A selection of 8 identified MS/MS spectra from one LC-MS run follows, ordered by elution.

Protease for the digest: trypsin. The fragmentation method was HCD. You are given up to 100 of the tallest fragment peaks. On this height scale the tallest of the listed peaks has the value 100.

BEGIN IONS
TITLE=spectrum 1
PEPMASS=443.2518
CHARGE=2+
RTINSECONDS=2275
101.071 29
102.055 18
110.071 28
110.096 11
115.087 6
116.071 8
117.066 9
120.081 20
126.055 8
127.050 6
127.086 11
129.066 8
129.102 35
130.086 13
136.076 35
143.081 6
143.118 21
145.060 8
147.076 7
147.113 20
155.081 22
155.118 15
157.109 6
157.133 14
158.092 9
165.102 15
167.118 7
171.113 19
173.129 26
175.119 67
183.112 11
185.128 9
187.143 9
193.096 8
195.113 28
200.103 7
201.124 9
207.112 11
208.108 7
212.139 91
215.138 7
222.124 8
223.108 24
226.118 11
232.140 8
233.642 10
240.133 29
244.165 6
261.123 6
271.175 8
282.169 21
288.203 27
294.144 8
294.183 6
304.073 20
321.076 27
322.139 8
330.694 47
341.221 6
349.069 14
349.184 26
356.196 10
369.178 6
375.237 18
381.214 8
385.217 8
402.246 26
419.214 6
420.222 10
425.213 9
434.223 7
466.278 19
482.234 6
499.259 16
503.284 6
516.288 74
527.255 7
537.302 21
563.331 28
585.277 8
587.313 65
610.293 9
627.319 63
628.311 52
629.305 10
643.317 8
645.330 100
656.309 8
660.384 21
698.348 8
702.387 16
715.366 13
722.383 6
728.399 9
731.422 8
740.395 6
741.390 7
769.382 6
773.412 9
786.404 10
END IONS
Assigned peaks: 175.12 -> y_1; 466.28 -> y_4; 233.64 -> y_4^2; 563.33 -> y_5; 282.17 -> y_5^2; 660.38 -> y_6; 330.69 -> y_6^2; 731.42 -> y_7; 155.08 -> b_2; 226.12 -> b_3; 420.22 -> b_5; 157.11 -> y_1-18; 158.09 -> y_1-17; 208.11 -> b_3-18; 127.09 -> a_2
Putative IDs:
1. GPAPPPPPR (confident)
Precursor neutral mass: 884.489 Da
Residues whose order the peaks leave open: G1-P2

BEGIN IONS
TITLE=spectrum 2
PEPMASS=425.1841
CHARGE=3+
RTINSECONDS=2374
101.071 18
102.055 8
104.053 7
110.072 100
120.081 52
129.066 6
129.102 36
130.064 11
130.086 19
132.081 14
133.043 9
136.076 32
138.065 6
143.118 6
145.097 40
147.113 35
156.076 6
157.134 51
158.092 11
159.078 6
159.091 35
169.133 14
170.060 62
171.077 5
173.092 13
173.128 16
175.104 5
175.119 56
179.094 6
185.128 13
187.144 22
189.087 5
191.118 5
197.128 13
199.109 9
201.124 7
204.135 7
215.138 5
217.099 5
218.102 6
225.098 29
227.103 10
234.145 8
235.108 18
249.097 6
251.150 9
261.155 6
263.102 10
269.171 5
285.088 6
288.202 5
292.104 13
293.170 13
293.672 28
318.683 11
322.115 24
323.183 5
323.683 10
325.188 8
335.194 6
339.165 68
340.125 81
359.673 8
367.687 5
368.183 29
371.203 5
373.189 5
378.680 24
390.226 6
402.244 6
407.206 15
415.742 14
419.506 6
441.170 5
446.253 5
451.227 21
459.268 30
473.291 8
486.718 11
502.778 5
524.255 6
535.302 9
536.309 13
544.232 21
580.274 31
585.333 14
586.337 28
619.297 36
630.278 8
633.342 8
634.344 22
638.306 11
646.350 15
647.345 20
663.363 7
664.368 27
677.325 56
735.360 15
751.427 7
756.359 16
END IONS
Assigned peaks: 175.12 -> y_1; 288.20 -> y_2; 402.24 -> y_4; 459.27 -> y_5; 619.30 -> y_6; 756.36 -> y_7; 378.68 -> y_7^2; 486.72 -> y_9^2; 544.23 -> y_10^2; 158.09 -> y_1-17; 419.51 -> precursor-17^3; 102.06 -> immonium E; 110.07 -> immonium H; 133.04 -> immonium C(cam); 159.09 -> immonium W
Putative IDs:
1. WDSEHC(+57.02)GGGLR (confident)
Precursor neutral mass: 1272.530 Da
Residues whose order the peaks leave open: S3-E4

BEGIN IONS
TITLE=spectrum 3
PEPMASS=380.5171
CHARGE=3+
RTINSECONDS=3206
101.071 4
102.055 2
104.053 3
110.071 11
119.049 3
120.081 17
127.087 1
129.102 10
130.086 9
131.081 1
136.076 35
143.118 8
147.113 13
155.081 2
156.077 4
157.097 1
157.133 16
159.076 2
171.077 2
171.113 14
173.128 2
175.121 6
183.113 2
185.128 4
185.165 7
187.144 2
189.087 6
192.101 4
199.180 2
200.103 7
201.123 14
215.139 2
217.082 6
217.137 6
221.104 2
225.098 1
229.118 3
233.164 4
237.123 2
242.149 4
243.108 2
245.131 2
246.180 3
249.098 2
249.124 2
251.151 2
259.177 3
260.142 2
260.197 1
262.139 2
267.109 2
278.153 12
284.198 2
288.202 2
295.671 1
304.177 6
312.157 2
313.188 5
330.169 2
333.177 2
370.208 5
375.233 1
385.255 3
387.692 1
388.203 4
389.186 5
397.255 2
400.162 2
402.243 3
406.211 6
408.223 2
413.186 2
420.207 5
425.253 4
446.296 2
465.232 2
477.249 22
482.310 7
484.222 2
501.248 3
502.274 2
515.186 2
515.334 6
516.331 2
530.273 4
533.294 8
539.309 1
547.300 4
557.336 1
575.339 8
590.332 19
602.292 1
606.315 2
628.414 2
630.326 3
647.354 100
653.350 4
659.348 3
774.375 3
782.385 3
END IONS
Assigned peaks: 147.11 -> y_1; 260.20 -> y_2; 397.26 -> y_3; 659.35 -> y_5; 774.38 -> y_6; 387.69 -> y_6^2; 129.10 -> y_1-18; 130.09 -> y_1-17; 237.12 -> a_2; 110.07 -> immonium H; 120.08 -> immonium F; 136.08 -> immonium Y
Putative IDs:
1. YTTDFDHIK (confident)
Precursor neutral mass: 1138.529 Da
Residues whose order the peaks leave open: Y1-T3, F5-D6

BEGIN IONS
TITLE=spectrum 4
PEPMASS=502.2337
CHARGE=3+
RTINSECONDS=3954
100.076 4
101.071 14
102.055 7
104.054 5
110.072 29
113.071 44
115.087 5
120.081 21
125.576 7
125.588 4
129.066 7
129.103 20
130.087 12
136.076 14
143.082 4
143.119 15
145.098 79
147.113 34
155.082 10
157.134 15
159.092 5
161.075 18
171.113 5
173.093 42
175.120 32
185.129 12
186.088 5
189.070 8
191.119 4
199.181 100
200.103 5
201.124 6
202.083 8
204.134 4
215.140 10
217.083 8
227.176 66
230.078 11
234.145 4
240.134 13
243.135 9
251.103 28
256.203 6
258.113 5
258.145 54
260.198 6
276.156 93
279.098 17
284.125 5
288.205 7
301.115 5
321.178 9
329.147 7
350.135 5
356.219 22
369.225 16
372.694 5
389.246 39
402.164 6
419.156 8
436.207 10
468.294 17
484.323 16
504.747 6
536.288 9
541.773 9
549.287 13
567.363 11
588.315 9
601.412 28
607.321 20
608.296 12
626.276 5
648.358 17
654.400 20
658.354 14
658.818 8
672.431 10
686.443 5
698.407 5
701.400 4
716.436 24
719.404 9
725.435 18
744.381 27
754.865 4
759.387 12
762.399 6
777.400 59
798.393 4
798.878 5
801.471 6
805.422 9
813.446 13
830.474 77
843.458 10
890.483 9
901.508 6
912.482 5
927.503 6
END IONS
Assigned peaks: 175.12 -> y_1; 536.29 -> y_4; 607.32 -> y_5; 744.38 -> y_6; 372.69 -> y_6^2; 843.46 -> y_7; 608.30 -> y_10^2; 658.82 -> y_11^2; 189.07 -> b_2; 541.77 -> y_9-18^2; 161.08 -> a_2; 101.07 -> immonium Q; 102.06 -> immonium E; 104.05 -> immonium M; 110.07 -> immonium H; 120.08 -> immonium F
Putative IDs:
1. GMTDEQVHAFVDR (fairly confident)
Precursor neutral mass: 1503.679 Da
Residues whose order the peaks leave open: G1-M2, D4-Q6, F10-D12

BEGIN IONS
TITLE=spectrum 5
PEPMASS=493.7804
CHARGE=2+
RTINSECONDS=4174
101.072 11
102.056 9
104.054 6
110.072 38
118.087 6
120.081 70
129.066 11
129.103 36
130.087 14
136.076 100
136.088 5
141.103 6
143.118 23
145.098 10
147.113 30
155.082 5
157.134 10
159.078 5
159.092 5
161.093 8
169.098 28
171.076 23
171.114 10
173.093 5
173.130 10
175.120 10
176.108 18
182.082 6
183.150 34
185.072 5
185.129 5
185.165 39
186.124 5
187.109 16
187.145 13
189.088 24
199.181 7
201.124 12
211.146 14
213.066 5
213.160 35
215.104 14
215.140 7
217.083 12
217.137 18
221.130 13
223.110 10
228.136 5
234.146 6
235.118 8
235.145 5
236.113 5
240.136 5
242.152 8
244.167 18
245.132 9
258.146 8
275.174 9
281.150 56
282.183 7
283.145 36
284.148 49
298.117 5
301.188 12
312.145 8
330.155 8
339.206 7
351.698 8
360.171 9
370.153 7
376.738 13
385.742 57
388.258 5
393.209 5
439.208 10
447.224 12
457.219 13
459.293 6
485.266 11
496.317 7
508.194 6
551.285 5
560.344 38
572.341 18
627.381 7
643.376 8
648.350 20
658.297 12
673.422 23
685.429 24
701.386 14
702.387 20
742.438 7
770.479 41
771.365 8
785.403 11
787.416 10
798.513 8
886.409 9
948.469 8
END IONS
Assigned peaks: 147.11 -> y_1; 275.17 -> y_2; 388.26 -> y_3; 459.29 -> y_4; 560.34 -> y_5; 673.42 -> y_6; 770.48 -> y_7; 385.74 -> y_7^2; 217.08 -> b_2; 129.10 -> y_1-18; 130.09 -> y_1-17; 258.15 -> y_2-17; 376.74 -> y_7-18^2; 189.09 -> a_2; 485.27 -> precursor-17^2; 101.07 -> immonium Q
Putative IDs:
1. TDPLTALQK (confident)
Precursor neutral mass: 985.546 Da
Residues whose order the peaks leave open: T1-D2

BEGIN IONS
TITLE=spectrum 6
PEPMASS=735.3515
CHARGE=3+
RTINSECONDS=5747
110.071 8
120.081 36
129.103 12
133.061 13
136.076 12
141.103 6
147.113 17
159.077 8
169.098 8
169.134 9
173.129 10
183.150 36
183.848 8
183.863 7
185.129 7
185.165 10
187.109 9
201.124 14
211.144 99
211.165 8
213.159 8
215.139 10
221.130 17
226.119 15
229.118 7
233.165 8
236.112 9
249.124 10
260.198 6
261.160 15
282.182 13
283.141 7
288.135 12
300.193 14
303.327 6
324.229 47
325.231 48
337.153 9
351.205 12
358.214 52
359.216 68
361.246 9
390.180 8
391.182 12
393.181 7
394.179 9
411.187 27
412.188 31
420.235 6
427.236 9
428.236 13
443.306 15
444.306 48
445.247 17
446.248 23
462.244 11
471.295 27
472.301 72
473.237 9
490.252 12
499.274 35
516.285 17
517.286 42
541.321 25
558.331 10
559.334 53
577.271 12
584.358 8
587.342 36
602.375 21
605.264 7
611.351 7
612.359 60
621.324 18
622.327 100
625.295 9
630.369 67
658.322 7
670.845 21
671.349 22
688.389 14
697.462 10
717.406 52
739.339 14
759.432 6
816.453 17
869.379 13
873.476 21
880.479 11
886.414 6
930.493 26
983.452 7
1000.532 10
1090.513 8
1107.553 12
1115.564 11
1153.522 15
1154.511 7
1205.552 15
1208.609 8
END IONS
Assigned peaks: 147.11 -> y_1; 260.20 -> y_2; 361.25 -> y_3; 587.34 -> y_5; 688.39 -> y_6; 759.43 -> y_7; 816.45 -> y_8; 873.48 -> y_9; 930.49 -> y_10; 1090.51 -> y_11; 1205.55 -> y_12; 625.30 -> b_7; 739.34 -> b_8; 886.41 -> b_9; 129.10 -> y_1-18; 428.24 -> y_9-18^2; 869.38 -> b_9-17; 120.08 -> immonium F
Putative IDs:
1. LNGGDPANFLDC(+57.02)GGGATPETIK (fairly confident)
Precursor neutral mass: 2203.033 Da
Residues whose order the peaks leave open: L1-A7, P18-E19

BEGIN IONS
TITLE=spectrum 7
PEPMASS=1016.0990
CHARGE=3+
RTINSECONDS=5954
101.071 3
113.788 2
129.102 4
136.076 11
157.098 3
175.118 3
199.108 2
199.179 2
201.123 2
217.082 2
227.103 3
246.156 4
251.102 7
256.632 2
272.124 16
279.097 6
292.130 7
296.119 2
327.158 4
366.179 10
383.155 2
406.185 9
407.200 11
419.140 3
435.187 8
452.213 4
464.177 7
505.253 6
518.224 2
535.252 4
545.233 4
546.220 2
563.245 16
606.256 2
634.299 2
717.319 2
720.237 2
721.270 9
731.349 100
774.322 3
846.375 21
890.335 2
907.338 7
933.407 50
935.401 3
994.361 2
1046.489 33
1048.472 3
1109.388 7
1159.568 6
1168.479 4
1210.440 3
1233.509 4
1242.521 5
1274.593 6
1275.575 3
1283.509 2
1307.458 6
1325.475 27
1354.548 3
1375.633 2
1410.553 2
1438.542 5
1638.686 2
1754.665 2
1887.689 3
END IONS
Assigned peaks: 175.12 -> y_1; 246.16 -> y_2; 406.19 -> y_3; 505.25 -> y_4; 634.30 -> y_5; 731.35 -> y_6; 366.18 -> y_6^2; 846.38 -> y_7; 933.41 -> y_8; 1046.49 -> y_9; 1159.57 -> y_10; 1274.59 -> y_11; 1242.52 -> y_24^2; 157.10 -> b_2; 272.12 -> b_3; 435.19 -> b_4; 563.25 -> b_5; 717.32 -> b_7; 1168.48 -> b_12; 1283.51 -> b_13; 1354.55 -> b_14; 1233.51 -> y_24-18^2; 545.23 -> b_5-18; 546.22 -> b_5-17; 1754.67 -> b_18-18; 129.10 -> a_2; 535.25 -> a_5; 199.11 -> internal PE-28; 201.12 -> internal LS; 217.08 -> internal DT; 227.10 -> internal PE; 251.10 -> internal DY-28; 279.10 -> internal DY; 292.13 -> internal YQ; 419.14 -> internal DSDT; 101.07 -> immonium Q; 136.08 -> immonium Y
Putative IDs:
1. GVDYQPGGSSGYDADSDTDILSDPEVC(+57.02)AR (confident)
Precursor neutral mass: 3045.275 Da
Residues whose order the peaks leave open: G1-V2, P6-G7, G8-Y12, D15-T18

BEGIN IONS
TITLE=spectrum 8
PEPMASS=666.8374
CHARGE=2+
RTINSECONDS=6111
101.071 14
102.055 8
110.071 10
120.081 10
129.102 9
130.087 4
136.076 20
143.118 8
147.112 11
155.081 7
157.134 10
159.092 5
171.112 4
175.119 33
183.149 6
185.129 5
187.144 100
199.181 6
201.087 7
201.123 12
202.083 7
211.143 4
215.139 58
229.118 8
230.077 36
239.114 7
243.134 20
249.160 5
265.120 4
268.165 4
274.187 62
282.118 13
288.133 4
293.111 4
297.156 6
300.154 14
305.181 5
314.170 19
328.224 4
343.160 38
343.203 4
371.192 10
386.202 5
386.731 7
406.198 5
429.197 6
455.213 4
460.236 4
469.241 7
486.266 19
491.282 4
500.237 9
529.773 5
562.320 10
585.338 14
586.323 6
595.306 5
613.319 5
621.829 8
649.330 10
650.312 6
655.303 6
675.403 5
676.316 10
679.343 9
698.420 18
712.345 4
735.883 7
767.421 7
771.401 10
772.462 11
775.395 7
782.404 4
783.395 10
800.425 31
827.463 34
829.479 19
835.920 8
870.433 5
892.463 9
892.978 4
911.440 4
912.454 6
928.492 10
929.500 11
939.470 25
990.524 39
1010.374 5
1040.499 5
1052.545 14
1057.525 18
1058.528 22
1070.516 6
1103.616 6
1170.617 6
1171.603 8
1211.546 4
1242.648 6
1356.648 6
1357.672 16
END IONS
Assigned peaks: 175.12 -> y_1; 274.19 -> y_2; 486.27 -> y_4; 585.34 -> y_5; 698.42 -> y_6; 827.46 -> y_7; 990.52 -> y_8; 1103.62 -> y_9; 230.08 -> b_2; 343.16 -> b_3; 469.24 -> y_4-17; 202.08 -> a_2; 406.20 -> internal LYE; 102.06 -> immonium E; 136.08 -> immonium Y
Putative IDs:
1. NDLYELVPDVR (fairly confident)
Precursor neutral mass: 1331.660 Da
Residues whose order the peaks leave open: N1-D2, P8-D9